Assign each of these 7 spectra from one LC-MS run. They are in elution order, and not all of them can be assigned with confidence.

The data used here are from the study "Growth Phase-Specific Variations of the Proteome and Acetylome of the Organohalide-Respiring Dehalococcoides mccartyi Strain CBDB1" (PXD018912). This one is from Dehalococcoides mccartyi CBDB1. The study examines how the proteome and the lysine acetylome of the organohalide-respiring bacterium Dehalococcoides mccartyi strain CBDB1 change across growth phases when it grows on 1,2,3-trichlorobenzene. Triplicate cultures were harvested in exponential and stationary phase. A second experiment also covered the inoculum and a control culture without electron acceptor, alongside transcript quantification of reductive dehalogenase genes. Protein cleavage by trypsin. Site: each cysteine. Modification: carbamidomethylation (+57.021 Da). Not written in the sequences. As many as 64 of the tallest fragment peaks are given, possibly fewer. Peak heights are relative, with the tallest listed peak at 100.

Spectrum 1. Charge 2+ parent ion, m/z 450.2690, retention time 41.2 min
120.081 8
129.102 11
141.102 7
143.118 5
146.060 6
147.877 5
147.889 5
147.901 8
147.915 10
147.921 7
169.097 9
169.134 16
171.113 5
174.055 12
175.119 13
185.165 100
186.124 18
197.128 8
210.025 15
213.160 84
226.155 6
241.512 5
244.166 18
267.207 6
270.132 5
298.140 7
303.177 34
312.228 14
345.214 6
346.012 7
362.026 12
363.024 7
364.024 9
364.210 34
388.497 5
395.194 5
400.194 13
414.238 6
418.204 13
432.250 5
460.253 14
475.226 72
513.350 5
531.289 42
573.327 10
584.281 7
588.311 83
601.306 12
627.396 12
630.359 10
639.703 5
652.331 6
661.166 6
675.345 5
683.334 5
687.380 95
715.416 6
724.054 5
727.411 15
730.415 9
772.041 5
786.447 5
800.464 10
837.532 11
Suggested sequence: VLVIGN[Deamidated]GAR 0.99
Calculated monoisotopic mass: 898.5236 Da
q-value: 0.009
Measured neutral mass: 898.523 Da
Matched peaks: 143.118 -> int. IG-CO, 171.113 -> int. IG, 175.119 -> y1, 185.165 -> a2, 213.160 -> b2, 303.177 -> y3, 312.228 -> b3, 400.194 -> y4-H2O, 418.204 -> y4, 475.226 -> y5, 588.311 -> y6, 687.380 -> y7, 800.464 -> y8

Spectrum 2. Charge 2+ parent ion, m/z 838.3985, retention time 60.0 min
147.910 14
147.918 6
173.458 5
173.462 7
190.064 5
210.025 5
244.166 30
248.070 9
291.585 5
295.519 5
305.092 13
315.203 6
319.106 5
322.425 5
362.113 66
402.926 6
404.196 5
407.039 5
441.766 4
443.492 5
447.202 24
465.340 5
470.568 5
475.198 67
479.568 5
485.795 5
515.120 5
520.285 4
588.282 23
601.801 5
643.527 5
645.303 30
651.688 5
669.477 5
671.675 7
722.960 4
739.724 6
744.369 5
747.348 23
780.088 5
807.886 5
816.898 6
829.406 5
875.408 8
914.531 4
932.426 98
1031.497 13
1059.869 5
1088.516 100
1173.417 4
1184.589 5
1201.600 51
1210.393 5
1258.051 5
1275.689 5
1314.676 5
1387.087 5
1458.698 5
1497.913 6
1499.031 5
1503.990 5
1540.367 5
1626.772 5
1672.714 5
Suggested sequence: [Carbamyl]-GM[Oxidation]GGILGVGQGSCQAPK 0.90
Calculated monoisotopic mass: 1674.7818 Da
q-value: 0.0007
Measured neutral mass: 1674.782 Da
Matched peaks: 244.166 -> y2, 248.070 -> b2, 305.092 -> b3, 315.203 -> y3, 362.113 -> b4, 447.202 -> a5, 475.198 -> b5, 588.282 -> b6, 645.303 -> b7, 744.369 -> b8, 747.348 -> y7, 875.408 -> y8, 932.426 -> y9, 1031.497 -> y10, 1088.516 -> y11, 1201.600 -> y12, 1314.676 -> y13

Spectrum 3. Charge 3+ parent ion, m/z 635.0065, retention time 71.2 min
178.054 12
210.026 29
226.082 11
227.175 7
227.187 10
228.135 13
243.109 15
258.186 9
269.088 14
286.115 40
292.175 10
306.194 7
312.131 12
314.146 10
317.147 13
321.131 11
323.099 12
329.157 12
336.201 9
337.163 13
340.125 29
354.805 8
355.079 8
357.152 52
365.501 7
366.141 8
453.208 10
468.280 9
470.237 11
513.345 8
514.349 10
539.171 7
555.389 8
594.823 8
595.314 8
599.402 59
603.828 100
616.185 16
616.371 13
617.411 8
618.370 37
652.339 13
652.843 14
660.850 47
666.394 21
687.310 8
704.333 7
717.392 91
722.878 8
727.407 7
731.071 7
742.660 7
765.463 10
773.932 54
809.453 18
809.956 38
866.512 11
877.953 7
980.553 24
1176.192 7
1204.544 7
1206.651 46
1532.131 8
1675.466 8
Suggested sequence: [Carbamyl]-NQAILNPENTVYSIKR 0.30
Measured neutral mass: 1901.998 Da
Matched peaks: 227.175 -> int. IL, 228.135 -> int. LN, 269.088 -> b2-NH3, 286.115 -> b2, 329.157 -> a3, 340.125 -> b3-NH3, 357.152 -> b3, 453.208 -> b4-NH3, 470.237 -> b4, 594.823 -> y10-H2O²⁺, 595.314 -> y10-NH3²⁺, 603.828 -> y10²⁺, 652.339 -> y11-NH3²⁺, 652.843 -> y11-NH3²⁺ iso1, 660.850 -> y11²⁺, 666.394 -> y5, 717.392 -> y12²⁺, 765.463 -> y6, 773.932 -> y13²⁺, 809.453 -> y14²⁺, 866.512 -> y7, 980.553 -> y8, 1206.651 -> y10

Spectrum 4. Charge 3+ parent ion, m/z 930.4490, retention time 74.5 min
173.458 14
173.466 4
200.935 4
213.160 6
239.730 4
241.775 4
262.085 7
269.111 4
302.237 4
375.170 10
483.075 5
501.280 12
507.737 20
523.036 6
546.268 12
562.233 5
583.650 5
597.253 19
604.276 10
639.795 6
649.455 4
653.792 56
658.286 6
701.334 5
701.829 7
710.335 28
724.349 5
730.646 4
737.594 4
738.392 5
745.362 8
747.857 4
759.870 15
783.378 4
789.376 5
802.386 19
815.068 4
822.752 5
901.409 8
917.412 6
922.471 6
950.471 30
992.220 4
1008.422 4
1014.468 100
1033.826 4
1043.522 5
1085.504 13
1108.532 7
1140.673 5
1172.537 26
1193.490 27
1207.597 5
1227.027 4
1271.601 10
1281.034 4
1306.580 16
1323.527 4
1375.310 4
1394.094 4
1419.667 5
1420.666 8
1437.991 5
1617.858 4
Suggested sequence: NMITGAAQM[Dioxidation]DGAILVVSAPDGPM[Oxidation]PQTR 0.25 or NM[Dioxidation]ITGAAQMDGAILVVSAPDGPM[Oxidation]PQTR 0.15
The site of the modification is ambiguous.
Measured neutral mass: 2788.325 Da
Matched peaks under the best match: 501.280 -> y4, 507.737 -> y9²⁺, 738.392 -> y7-CH4SO, 745.362 -> y6, 802.386 -> y7, 917.412 -> y8, 950.471 -> y9-CH4SO, 1014.468 -> y9, 1085.504 -> y10, 1108.532 -> y11-CH4SO, 1172.537 -> y11, 1193.490 -> b12, 1271.601 -> y12, 1306.580 -> b13, 1419.667 -> b14, 1420.666 -> b14 iso1

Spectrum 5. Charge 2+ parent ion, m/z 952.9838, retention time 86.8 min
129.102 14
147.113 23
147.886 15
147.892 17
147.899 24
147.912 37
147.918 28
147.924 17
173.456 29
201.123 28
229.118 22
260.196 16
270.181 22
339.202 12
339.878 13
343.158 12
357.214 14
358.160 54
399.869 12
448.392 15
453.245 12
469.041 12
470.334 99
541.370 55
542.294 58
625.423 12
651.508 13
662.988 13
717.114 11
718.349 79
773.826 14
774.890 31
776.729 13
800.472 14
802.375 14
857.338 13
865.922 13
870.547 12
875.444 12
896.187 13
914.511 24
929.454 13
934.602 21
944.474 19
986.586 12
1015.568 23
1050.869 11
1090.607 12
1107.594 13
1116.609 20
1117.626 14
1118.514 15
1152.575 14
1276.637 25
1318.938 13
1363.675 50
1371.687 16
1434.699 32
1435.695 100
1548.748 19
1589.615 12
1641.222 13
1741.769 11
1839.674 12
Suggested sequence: [Carbamyl]-IISNASCTTNCVAPLIK 0.85
Calculated monoisotopic mass: 1903.9496 Da
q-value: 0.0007
Measured neutral mass: 1903.953 Da
Matched peaks: 129.102 -> a1, 147.113 -> y1, 201.123 -> int. IS, 260.196 -> y2, 270.181 -> b2, 339.202 -> b3-H2O, 357.214 -> b3, 453.245 -> b4-H2O, 470.334 -> y4, 541.370 -> y5, 542.294 -> b5, 800.472 -> y7, 865.922 -> y16-H2O²⁺, 914.511 -> y8, 944.474 -> precursor-NH3²⁺, 1015.568 -> y9, 1116.609 -> y10, 1276.637 -> y11, 1363.675 -> y12, 1434.699 -> y13, 1548.748 -> y14

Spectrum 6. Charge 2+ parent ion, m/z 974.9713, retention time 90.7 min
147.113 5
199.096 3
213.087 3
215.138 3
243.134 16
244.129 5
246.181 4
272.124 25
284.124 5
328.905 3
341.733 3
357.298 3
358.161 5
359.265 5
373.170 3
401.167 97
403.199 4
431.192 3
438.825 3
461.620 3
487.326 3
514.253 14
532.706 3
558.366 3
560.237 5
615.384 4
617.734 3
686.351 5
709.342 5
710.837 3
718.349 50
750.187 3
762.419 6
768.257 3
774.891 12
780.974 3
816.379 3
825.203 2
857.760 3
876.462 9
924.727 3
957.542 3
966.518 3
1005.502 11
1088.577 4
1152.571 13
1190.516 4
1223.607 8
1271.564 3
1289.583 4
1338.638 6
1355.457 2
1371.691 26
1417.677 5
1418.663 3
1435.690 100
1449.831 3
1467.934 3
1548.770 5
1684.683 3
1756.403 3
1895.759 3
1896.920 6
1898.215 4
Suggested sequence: [Carbamyl]-DIELPDAFENM[Oxidation]GAQLVK 0.85
Calculated monoisotopic mass: 1947.9248 Da
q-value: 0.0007
Measured neutral mass: 1947.928 Da
Matched peaks: 147.113 -> y1, 213.087 -> int. PD, 215.138 -> int. IE-CO, 243.134 -> int. IE, 244.129 -> a2, 246.181 -> y2, 272.124 -> b2, 284.124 -> int. PDA, 359.265 -> y3, 373.170 -> a3, 401.167 -> b3, 431.192 -> int. PDAF, 487.326 -> y4, 514.253 -> b4, 558.366 -> y5, 560.237 -> int. PDAFE, 615.384 -> y6, 686.351 -> y13-CH4SO²⁺, 709.342 -> y13-H2O²⁺, 718.349 -> y13²⁺, 762.419 -> y7, 774.891 -> y14²⁺, 876.462 -> y8, 1005.502 -> y9, 1088.577 -> y10-CH4SO, 1152.571 -> y10, 1223.607 -> y11, 1338.638 -> y12, 1371.691 -> y13-CH4SO, 1417.677 -> y13-H2O, 1418.663 -> y13-NH3, 1435.690 -> y13, 1548.770 -> y14

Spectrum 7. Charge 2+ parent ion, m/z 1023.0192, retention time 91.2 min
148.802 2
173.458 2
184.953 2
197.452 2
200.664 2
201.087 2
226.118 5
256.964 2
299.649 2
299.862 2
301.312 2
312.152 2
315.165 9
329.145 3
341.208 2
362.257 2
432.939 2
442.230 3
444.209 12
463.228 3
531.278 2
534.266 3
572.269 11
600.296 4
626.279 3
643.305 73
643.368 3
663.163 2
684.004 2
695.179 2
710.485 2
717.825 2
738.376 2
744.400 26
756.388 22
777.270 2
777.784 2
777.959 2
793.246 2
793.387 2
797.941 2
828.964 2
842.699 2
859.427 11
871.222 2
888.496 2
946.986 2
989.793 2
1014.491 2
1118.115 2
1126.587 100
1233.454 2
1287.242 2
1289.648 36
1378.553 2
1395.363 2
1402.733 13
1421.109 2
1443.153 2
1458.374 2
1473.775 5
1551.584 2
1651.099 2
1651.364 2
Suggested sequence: [Carbamyl]-SLAEQALYPAVDPLASNSR 0.90
Calculated monoisotopic mass: 2044.0225 Da
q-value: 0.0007
Measured neutral mass: 2044.024 Da
Matched peaks: 201.087 -> int. AE, 226.118 -> b2-H2O, 315.165 -> b3, 329.145 -> int. AEQ, 442.230 -> int. LAEQ, 444.209 -> b4, 463.228 -> y4, 534.266 -> y5, 572.269 -> b5, 626.279 -> b6-NH3, 643.305 -> b6, 738.376 -> b7-H2O, 744.400 -> y7, 756.388 -> b7, 859.427 -> y8, 1126.587 -> y11, 1289.648 -> y12, 1402.733 -> y13, 1473.775 -> y14